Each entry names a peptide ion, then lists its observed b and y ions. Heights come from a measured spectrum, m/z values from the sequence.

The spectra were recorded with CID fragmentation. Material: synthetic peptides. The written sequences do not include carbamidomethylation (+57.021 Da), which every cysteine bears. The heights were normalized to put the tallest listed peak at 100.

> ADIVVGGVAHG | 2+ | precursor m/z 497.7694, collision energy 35
187.071 3 b2
213.098 29 y2
249.127 4 y6 2+
284.135 14 y3
300.155 30 b3
383.204 11 y4
399.224 80 b4
404.737 20 y9 2+
440.225 37 y5
460.253 30 b10 2+
462.251 3 y10 2+
555.314 26 b6
596.315 100 y7
612.335 6 b7
695.383 44 y8
711.404 9 b8
782.441 8 b9
808.468 8 y9

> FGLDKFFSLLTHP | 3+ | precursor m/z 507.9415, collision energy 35
177.592 4 y3 2+
205.097 16 b2
234.134 4 y4 2+
253.130 6 y2
290.676 10 y5 2+
318.181 5 b3
334.192 11 y6 2+
354.177 39 y3
407.727 6 y7 2+
428.224 12 b7 2+
433.208 14 b4
467.261 100 y4
471.740 6 b8 2+
481.261 3 y8 2+
528.282 26 b9 2+
545.308 17 y9 2+
561.303 11 b5
580.345 37 y5
584.824 22 b10 2+
602.822 36 y10 2+
635.348 3 b11 2+
659.364 76 y11 2+
667.377 45 y6
687.874 71 y12 2+
703.877 28 b12 2+
708.372 17 b6
814.446 7 y7
855.440 18 b7
942.472 19 b8
961.514 3 y8
1055.556 11 b9
1269.688 2 b11

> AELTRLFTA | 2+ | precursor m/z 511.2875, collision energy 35
191.103 35 y2
201.087 19 b2
286.164 2 b5 2+
314.171 7 b3
338.171 13 y3
342.706 1 b6 2+
354.706 2 y6 2+
411.248 24 y7 2+
415.219 8 b4
416.240 8 b7 2+
451.255 10 y4
466.764 100 b8 2+
475.769 13 y8 2+
571.320 22 b5
607.356 24 y5
684.404 32 b6
708.404 30 y6
821.488 50 y7
831.472 89 b7
932.520 4 b8

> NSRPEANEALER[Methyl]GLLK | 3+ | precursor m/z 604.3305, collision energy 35
202.082 1 b2
228.122 2 b4 2+
260.197 8 y2
300.713 10 y5 2+
328.162 2 b6 2+
358.183 7 b3
365.235 2 y6 2+
373.281 2 y3
385.183 3 b7 2+
421.777 7 y7 2+
430.302 7 y4
449.704 20 b8 2+
455.236 4 b4
457.295 24 y8 2+
485.223 11 b9 2+
521.816 6 y9 2+
541.765 5 b10 2+
578.838 14 y10 2+
584.279 13 b5
614.356 8 y11 2+
655.316 10 b6
678.878 3 y12 2+
691.345 16 b12 2+
719.855 25 b13 2+
727.404 19 y13 2+
729.462 15 y6
769.359 11 b7
776.397 92 b14 2+
805.455 3 y14 2+
832.939 100 b15 2+
842.546 27 y7
848.971 4 y15 2+
898.401 14 b8
913.583 10 y8
969.438 9 b9
1042.625 2 y9
1082.522 3 b10
1211.565 4 b11

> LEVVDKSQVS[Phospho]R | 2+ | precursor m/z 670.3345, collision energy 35
243.134 51 b2
328.642 6 y5 2+
342.202 68 b3
386.216 1 b7 2+
392.689 2 y6 2+
441.186 35 y3
499.737 9 y8 2+
549.271 82 y9 2+
556.298 100 b5
569.244 10 y4
583.279 5 b10 2+
613.792 24 y10 2+
656.276 65 y5
684.393 34 b6
771.425 12 b7
784.371 71 y6
899.483 77 b8
998.552 69 b9
1097.535 46 y9
1165.550 3 b10

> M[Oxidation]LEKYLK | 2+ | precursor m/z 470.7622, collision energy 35
147.113 31 y1
259.636 1 b4 2+
260.197 20 y2
261.127 34 b2
276.181 5 y4 2+
340.703 7 y5 2+
341.167 6 b5 2+
390.169 32 b3
397.245 98 y6 2+
423.260 44 y3
518.264 12 b4
551.355 48 y4
680.398 100 y5
681.328 44 b5
793.482 32 y6
794.412 100 b6

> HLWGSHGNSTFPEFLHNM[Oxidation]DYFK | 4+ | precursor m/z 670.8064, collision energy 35
251.150 14 b2
294.181 3 y2
359.675 7 b6 2+
388.185 5 b7 2+
408.856 1 b11 3+
410.859 1 y9 3+
437.230 2 b3
441.207 2 b12 3+
445.207 14 b8 2+
453.873 2 y10 3+
457.245 17 y3
484.221 1 b13 3+
485.708 13 y7 2+
488.723 5 b9 2+
494.251 2 b4
533.244 1 b14 3+
535.247 2 y12 3+
539.247 4 b10 2+
542.250 5 y8 2+
568.929 3 y13 3+
572.271 2 y4
581.283 3 b5
612.781 9 b11 2+
615.784 14 y9 2+
616.625 13 b16 3+
635.954 2 y15 3+
654.640 19 b17 3+
654.961 67 y16 3+
661.307 3 b12 2+
680.306 1 y10 2+
700.648 4 y17 3+
703.651 2 b18 3+
718.342 3 b6
719.307 4 y5
725.829 13 b13 2+
728.832 20 y11 2+
729.658 8 y18 3+
741.994 25 b19 3+
748.665 9 y19 3+
775.363 2 b7
796.348 5 b20 3+
799.363 16 b14 2+
802.366 13 y12 2+
810.692 100 y20 3+
833.350 11 y6
845.371 3 b21 3+
848.386 34 y21 3+
852.890 17 y13 2+
855.905 9 b15 2+
889.406 2 b8
896.406 13 y14 2+
953.427 8 y15 2+
970.409 10 y7
981.938 20 y16 2+
1054.973 1 b18 2+
1077.486 1 b10
1083.493 3 y8
1194.019 2 b20 2+
1224.554 4 b11
1456.657 1 y11

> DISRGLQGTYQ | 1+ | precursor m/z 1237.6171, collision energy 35
472.251 4 b4
596.267 1 y5
642.357 2 b6
770.416 3 b7
827.437 2 b8
922.474 2 y8
928.485 2 b9
1009.506 5 y9
1091.548 11 b10
1122.590 100 y10

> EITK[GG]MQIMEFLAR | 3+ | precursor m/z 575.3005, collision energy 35
175.119 6 y1
243.134 16 b2
246.156 34 y2
253.658 3 y4 2+
293.663 2 b4 2+
318.179 6 y5 2+
344.182 6 b3
359.240 25 y3
383.699 38 y6 2+
423.213 4 b6 2+
440.241 22 y7 2+
479.755 17 b7 2+
504.271 22 y8 2+
506.309 68 y4
545.275 19 b8 2+
569.791 5 y9 2+
586.320 4 b4
609.797 5 b9 2+
635.351 100 y5
683.331 10 b10 2+
690.860 13 y10 2+
717.360 8 b5
739.873 4 b11 2+
741.384 79 y11 2+
766.392 81 y6
775.391 4 b12 2+
797.926 5 y12 2+
845.419 4 b6
879.476 26 y7
958.503 4 b7
1007.534 1 y8
1089.543 2 b8

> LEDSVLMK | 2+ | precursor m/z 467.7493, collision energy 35
147.113 1 y1
243.134 31 b2
278.153 4 y2
358.161 5 b3
391.237 4 y3
411.207 1 y7 2+
445.193 4 b4
490.306 1 y4
544.261 2 b5
577.338 6 y5
657.345 2 b6
692.365 100 y6
788.386 3 b7
821.407 15 y7

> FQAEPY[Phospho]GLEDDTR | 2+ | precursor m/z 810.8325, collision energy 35
276.167 15 y2
347.171 10 b3
391.194 2 y3
476.214 19 b4
506.221 3 y4
573.267 12 b5
635.263 4 y5
637.750 1 y10 2+
673.269 6 y11 2+
737.298 3 y12 2+
748.347 3 y6
873.318 1 b7
986.402 3 b8
1048.398 2 y8
1115.444 3 b9
1145.451 100 y9
1230.471 2 b10
1274.494 6 y10
1345.531 21 y11

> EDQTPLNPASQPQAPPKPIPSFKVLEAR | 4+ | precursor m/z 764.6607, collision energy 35
246.156 2 y2
373.135 2 b3
474.183 5 b4
475.277 1 y8 2+
587.351 1 y5
625.700 13 y17 3+
668.386 3 y18 3+
684.320 2 b6
692.919 2 y12 2+
697.397 7 y19 3+
715.446 2 y6
721.076 4 y20 3+
741.446 1 y13 2+
753.427 48 y21 3+
789.972 7 y14 2+
791.441 19 y22 3+
798.363 4 b7
825.490 2 y15 2+
829.136 5 y23 3+
856.787 5 b24 3+
861.487 100 y24 3+
862.515 78 y7
889.520 3 y16 2+
895.416 16 b8
900.450 1 b17 2+
938.046 14 y17 2+
949.547 1 y8
1005.518 2 b19 2+
1045.591 3 y19 2+
1046.599 2 y9
1129.636 6 y21 2+
1186.658 2 y22 2+

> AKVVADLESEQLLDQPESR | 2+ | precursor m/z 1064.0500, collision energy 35
398.276 4 b4
469.313 5 b5
488.246 52 y4
584.340 13 b6
585.804 1 b11 2+
616.305 79 y5
697.424 11 b7
698.888 2 b13 2+
731.332 61 y6
826.467 23 b8
829.897 1 y14 2+
844.416 47 y7
868.957 1 b16 2+
913.499 10 b9
914.950 2 y16 2+
933.478 8 b17 2+
957.500 32 y8
964.484 2 y17 2+
976.994 3 b18 2+
1028.531 6 y18 2+
1042.542 26 b10
1085.559 27 y9
1170.600 25 b11
1214.601 23 y10
1283.684 48 b12
1301.633 65 y11
1396.768 62 b13
1430.676 42 y12
1511.795 100 b14
1543.760 36 y13
1639.854 82 b15
1658.787 26 y14
1729.824 26 y15
1736.906 1 b16
1828.892 13 y16
1865.949 8 b17
1927.961 3 y17
1952.981 5 b18